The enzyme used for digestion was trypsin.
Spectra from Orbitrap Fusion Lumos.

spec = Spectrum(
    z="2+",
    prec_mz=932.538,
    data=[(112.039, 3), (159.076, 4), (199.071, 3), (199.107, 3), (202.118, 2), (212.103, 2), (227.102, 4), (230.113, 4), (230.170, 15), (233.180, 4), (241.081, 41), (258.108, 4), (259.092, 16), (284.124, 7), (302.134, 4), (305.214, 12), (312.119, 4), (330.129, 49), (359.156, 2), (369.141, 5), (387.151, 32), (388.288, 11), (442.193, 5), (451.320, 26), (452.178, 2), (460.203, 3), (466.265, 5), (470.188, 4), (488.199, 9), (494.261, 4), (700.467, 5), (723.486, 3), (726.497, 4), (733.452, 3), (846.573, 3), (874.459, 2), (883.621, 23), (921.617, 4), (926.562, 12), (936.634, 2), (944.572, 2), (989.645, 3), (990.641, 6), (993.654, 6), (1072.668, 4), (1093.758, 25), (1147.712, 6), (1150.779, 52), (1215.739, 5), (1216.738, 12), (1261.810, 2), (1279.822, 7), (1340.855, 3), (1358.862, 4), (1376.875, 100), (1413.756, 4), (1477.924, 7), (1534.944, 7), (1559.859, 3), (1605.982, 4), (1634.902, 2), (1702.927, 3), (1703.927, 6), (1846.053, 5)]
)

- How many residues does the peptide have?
  Residue count: 12.

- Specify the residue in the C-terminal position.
  Lysine, written K.

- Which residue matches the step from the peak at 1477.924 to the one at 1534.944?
  That is a gap of 57.020, so it matches glycine (G) (residue mass 57.021).

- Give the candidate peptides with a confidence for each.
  {"[Acetyl]-SEAGTPEGPIK[TMTpro]K[TMTpro]": "near certain, 99%"}

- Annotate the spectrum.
  - 451.320: y1
- 883.621: y2
- 1093.758: y4
- 1150.779: y5
- 1279.822: y6
- 1376.875: y7
- 1477.924: y8
- 1534.944: y9
- 1605.982: y10
- 259.092: b2
- 330.129: b3
- 387.151: b4
- 488.199: b5
- 1413.756: b11
- 1261.810: y6-H2O
- 1358.862: y7-H2O
- 241.081: b2-H2O
- 312.119: b3-H2O
- 369.141: b4-H2O
- 470.188: b5-H2O
- 302.134: a3
- 359.156: a4
- 460.203: a5
- 159.076: internal GT
- 199.107: internal TP
- 212.103: internal AGT-H2O
- 227.102: internal PE
- 230.113: internal AGT
- 258.108: internal EAG
- 284.124: internal PEG
- 494.261: internal PEGPI
- 700.467: internal GPIK[TMTpro]
- 926.562: internal PEGPIK[TMTpro]
- 305.214: tag ion

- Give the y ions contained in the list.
  y1, y2, y4, y5, y6, y7, y8, y9 and y10.